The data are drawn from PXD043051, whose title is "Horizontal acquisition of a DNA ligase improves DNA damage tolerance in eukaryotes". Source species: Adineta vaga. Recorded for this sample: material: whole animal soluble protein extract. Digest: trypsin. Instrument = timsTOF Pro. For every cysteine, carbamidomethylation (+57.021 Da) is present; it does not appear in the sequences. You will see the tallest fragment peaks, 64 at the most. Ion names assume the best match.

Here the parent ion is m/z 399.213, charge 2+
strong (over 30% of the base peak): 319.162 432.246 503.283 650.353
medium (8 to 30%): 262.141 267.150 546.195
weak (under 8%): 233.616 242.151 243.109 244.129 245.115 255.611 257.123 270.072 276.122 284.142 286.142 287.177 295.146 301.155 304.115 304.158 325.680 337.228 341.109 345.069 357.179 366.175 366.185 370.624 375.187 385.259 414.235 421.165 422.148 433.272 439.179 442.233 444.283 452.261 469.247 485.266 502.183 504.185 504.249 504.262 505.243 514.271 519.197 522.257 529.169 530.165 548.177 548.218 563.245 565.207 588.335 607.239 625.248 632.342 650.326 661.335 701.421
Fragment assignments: y2 = 262.141, y3 = 319.162, y4 = 432.246, y5 = 503.283, y6 = 650.353, y6++ = 325.680, b2 = 295.146, b3 = 366.185, y2-H2O = 244.129, y2-NH3 = 245.115, y3-H2O = 301.155, y4-H2O = 414.235, y6-H2O = 632.342, a2 = 267.150, int(AIG) = 242.151, int(IGD) = 286.142, int(AIGD) = 357.179
Match: FFAIGDK
Assignment confidence: 99%
Alternatives: -
Residues whose order the peaks leave open: D6-K7